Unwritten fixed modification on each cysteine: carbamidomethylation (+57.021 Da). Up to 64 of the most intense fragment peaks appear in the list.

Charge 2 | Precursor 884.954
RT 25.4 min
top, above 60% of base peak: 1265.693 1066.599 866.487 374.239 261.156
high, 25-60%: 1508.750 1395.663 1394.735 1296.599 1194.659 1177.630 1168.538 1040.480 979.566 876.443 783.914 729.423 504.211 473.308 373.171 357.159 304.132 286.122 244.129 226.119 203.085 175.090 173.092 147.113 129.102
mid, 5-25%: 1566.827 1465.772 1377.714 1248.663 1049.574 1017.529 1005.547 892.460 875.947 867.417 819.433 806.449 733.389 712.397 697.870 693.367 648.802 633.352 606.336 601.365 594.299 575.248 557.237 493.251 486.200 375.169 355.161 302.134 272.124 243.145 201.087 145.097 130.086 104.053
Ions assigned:
ion	m/z
y1	147.11
y2	261.16
y3	374.24
y4	473.31
y5	601.37
y6	729.42
y7	866.49
y8	979.57
y9	1066.60
y10	1194.66
y11	1265.69
y11++	633.35
y12	1394.74
y12++	697.87
y13	1465.77
y13++	733.39
y14	1566.83
y14++	783.91
y15++	819.43
b2	203.09
b3	304.13
b4	375.17
b5	504.21
b6	575.25
b10	1040.48
b11	1168.54
b12	1296.60
b12++	648.80
b13	1395.66
b14	1508.75
y1-H2O	129.10
y1-NH3	130.09
y2-H2O	243.15
y2-NH3	244.13
y6-NH3	712.40
y9-NH3	1049.57
y10-NH3	1177.63
y11-NH3	1248.66
y12-NH3	1377.71
b3-H2O	286.12
b4-H2O	357.16
b5-H2O	486.20
b6-H2O	557.24
a2	175.09
precursor-H2O++	875.95
precursor-NH3++	876.44
int. AT-CO	145.10
int. AT	173.09
int. AE	201.09
int. AEA	272.12
int. TAE	302.13
int. ATAE	373.17
int. HQQV	493.25
imm M	104.05
Peptide candidates:
* MATAEAQSLHQQVLNK (confidence 0.99)
Calculated mass: 1767.8938 Da
Share of listed intensity explained: 92%
Bonds covered: 15 of 15
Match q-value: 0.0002
Protein: Xin actin-binding repeat-containing protein 1 (XIRP1, Q702N8)
Residues: 1060-1075
Organism: Homo sapiens
Observed mass: 1767.893 Da
Residues the ladder does not order: none

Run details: organism=Homo sapiens. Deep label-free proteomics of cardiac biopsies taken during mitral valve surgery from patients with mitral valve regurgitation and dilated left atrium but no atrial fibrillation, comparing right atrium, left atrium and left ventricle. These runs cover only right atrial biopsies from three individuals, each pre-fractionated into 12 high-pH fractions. Conditions of this sample: material: right atrium biopsy; clinical group: mitral valve regurgitation; fraction: 1. Digest: trypsin. Precursors were fragmented using HCD; instrument: Q Exactive.